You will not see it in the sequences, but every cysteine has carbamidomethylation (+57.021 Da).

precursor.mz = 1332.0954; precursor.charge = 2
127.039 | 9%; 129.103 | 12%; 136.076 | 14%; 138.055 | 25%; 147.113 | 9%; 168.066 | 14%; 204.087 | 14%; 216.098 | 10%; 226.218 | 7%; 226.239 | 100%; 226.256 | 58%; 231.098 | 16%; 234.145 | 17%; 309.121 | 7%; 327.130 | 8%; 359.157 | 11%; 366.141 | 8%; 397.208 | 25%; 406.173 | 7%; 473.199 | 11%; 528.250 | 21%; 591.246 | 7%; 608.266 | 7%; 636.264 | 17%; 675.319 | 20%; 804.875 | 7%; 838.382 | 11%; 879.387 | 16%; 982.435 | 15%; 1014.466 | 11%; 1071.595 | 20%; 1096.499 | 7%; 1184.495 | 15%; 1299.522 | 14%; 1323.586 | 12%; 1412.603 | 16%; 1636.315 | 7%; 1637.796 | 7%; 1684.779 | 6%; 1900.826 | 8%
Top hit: TEQNYKN[+0.9840]TATVLDSDGSYFMYSK
How sure: 0.95
PTMs: deamidation on N7
Elemental formula: C116H171N27O43S
Monoisotopic mass: 2662.1745 Da
Intensity explained: 47%
Bond coverage: 15 of 22
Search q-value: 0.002
Measured neutral mass: 2662.176 Da
Assignments:
m/z 397.21: y3
m/z 528.25: y4
m/z 675.32: y5
m/z 636.26: b5
m/z 234.15: y2
m/z 231.10: b2
m/z 1412.60: y12
m/z 879.39: b7
m/z 982.44: y8
m/z 1184.50: y10
m/z 1299.52: y11
m/z 136.08: immonium Y
m/z 129.10: y1-H2O
m/z 1323.59: parent-NH3²⁺
m/z 838.38: y6
m/z 473.20: b4
m/z 1014.47: y18²⁺
m/z 359.16: b3
m/z 147.11: y1
m/z 608.27: a5
m/z 406.17: internal QNY

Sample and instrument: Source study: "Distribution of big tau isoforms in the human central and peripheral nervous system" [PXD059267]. The material is from Homo sapiens. The protein sample was treated with trypsin for digestion. Mass spectrometer: Orbitrap Exploris 480. Fragmentation method: HCD.